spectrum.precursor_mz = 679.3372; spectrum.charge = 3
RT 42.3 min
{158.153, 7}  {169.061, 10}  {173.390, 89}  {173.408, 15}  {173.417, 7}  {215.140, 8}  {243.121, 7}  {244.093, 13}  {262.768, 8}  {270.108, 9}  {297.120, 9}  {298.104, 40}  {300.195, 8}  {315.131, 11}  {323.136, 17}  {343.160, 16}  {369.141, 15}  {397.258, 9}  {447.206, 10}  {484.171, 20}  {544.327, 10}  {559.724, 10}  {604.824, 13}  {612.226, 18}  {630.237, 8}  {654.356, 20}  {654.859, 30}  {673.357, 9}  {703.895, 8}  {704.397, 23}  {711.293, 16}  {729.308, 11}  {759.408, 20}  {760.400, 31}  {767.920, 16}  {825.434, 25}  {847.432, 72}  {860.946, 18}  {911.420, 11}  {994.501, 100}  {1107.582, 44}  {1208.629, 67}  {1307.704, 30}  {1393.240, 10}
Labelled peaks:
- y(3), 397.258
- y(4), 544.327
- y(6), 760.400
- y(7), 847.432
- y(8), 994.501
- y(9), 1107.582
- y(10), 1208.629
- y(10)²⁺, 604.824
- y(11), 1307.704
- y(11)²⁺, 654.356
- y(12)²⁺, 703.895
- y(13)²⁺, 767.920
- y(14)²⁺, 825.434
- y(15)²⁺, 860.946
- b(6), 630.237
- b(7), 729.308
- y(13)-NH3²⁺, 759.408
- b(2)-H2O, 169.061
- b(3)-H2O, 298.104
- b(4)-H2O, 369.141
- b(5)-H2O, 484.171
- b(6)-H2O, 612.226
- b(7)-H2O, 711.293
- b(9)-H2O, 911.420
- internal-TL, 215.140
- internal-DQ, 244.093
- internal-VVT, 300.195
- internal-ADQ, 315.131
- internal-DQV, 343.160
- y(11)²⁺+i, 654.859
Call: EGEADQVVTLFSSQ[+0.9840]FHIK
Match probability: 0.98
Alternatives: none close
Theoretical neutral mass: 2034.9898 Da | Precursor mass error: -0.0 ppm | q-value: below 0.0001 | Organism: Ferrimicrobium acidiphilum | Measured neutral mass: 2034.990 Da | Order not shown by the fragments: E1-E3, S13-Q14, H16-K18

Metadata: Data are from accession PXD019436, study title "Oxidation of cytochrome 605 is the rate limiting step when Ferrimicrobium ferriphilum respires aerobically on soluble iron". The specimen is from Ferrimicrobium acidiphilum DSM 19497. Conditions of this sample: run type: fraction series; strain: DSM 19497; material: cells; fraction: basic reverse phase fraction 11. Peptides were generated by digestion with trypsin. The measurements used Orbitrap Fusion as the mass spectrometer and HCD for fragmentation.